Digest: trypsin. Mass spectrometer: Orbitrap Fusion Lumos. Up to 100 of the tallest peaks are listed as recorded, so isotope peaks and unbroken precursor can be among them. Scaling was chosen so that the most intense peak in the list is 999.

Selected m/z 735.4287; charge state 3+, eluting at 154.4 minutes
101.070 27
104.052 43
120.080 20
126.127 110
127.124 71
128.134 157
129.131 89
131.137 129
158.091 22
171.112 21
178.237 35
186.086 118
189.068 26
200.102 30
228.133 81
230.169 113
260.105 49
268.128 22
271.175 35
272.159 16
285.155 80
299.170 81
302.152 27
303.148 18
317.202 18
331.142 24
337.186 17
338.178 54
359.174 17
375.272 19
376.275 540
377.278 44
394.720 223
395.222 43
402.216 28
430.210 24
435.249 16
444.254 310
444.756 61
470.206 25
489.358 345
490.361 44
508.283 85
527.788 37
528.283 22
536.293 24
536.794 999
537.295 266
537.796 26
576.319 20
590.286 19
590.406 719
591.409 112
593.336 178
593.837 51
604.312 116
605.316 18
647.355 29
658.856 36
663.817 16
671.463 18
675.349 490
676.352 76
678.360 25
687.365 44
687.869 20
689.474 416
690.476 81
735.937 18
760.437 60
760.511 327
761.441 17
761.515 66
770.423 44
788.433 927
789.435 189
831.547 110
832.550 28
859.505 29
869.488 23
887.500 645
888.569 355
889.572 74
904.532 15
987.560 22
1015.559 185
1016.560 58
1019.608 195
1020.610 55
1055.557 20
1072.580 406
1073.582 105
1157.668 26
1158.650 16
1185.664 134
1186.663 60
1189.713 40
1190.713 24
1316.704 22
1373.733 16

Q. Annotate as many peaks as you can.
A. 376.275 [y1], 489.358 [y2], 590.406 [y3], 689.474 [y4], 760.511 [y5], 831.547 [y6], 888.569 [y7], 1019.608 [y8], 1189.713 [y10], 317.202 [b1], 604.312 [b4], 675.349 [b5], 788.433 [b6], 887.500 [b7], 1015.559 [b8], 1072.580 [b9], 1185.664 [b10], 1316.704 [b11], 1373.733 [b12], 671.463 [y4-H2O], 770.423 [b6-H2O], 869.488 [b7-H2O], 1055.557 [b9-NH3], 576.319 [a4], 647.355 [a5], 760.437 [a6], 859.505 [a7], 987.560 [a8], 1157.668 [a10], 158.091 [internal QG-CO], 171.112 [internal GL], 186.086 [internal QG], 189.068 [internal MG], 200.102 [internal GAA], 228.133 [internal VQ], 260.105 [internal MGA], 272.159 [internal AVT], 285.155 [internal VQG], 299.170 [internal QGL], 302.152 [internal GLM], 331.142 [internal MGAA], 359.174 [internal GLMG], 430.210 [internal QGLM], 101.070 [imm(Q)], 104.052 [imm(M)], 230.169 [whole tag], 126.127 [tag reporter], 127.124 [tag reporter], 128.134 [tag reporter], 129.131 [tag reporter], 131.137 [tag reporter], 377.278 [y1+i], 490.361 [y2+i], 591.409 [y3+i], 605.316 [b4+i], 676.352 [b5+i], 690.476 [y4+i], 761.441 [a6+i], 761.515 [y5+i], 789.435 [b6+i], 832.550 [y6+i], 889.572 [y7+i], 1016.560 [b8+i], 1020.610 [y8+i], 1073.582 [b9+i], 1186.663 [b10+i], 1190.713 [y10+i]

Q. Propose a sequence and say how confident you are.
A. (+229.16)-STGEALVQGLMGAAVTLK(+229.16)
Confidence: near certain
Also possible: none found

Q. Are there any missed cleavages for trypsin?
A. Count: 0.

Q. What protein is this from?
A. Ubiquinone biosynthesis protein (COQ9, A0ABI7VW95), residues 426 to 443.

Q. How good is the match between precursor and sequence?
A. m/z (calc) = 735.4290; error = -0.4 ppm.